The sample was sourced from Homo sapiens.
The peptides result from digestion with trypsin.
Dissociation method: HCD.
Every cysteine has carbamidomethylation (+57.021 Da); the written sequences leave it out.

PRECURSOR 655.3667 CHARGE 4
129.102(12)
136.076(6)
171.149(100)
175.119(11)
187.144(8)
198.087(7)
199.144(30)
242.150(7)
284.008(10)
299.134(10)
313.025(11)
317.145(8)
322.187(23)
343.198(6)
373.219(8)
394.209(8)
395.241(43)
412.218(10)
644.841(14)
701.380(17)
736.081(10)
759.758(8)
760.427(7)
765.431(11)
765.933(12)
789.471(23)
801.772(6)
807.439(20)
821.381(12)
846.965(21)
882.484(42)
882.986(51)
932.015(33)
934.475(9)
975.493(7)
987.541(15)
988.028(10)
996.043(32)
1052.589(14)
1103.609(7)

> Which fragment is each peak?
175.119: y1 +R
373.219: y3 +PT
789.471: y6 +FRI
395.241: y6(2+)
644.841: y11(2+)
701.380: y12(2+) +L
765.431: y13(2+) +K
846.965: y14(2+) +Y
882.484: y15(2+) +A
932.015: y16(2+) +V
996.043: y17(2+) +Q
1052.589: y18(2+) +L
807.439: y22(3+)
199.144: b2 +VV
343.198: b4 +GS
987.541: y17-17(2+)
171.149: a2
242.150: internal LQ
317.145: internal GSAT
136.076: Imm-Y
765.933: y13(2+) iso1
882.986: y15(2+) iso1

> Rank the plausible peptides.
VVGSATLQVAYKLGNNVDFRIPTR (prob. 0.99)

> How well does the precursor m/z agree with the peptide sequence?
The theoretical m/z is 655.3658, which gives an error of +1.4 ppm.

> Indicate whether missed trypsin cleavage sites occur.
The peptide has 2, after K12 and R20.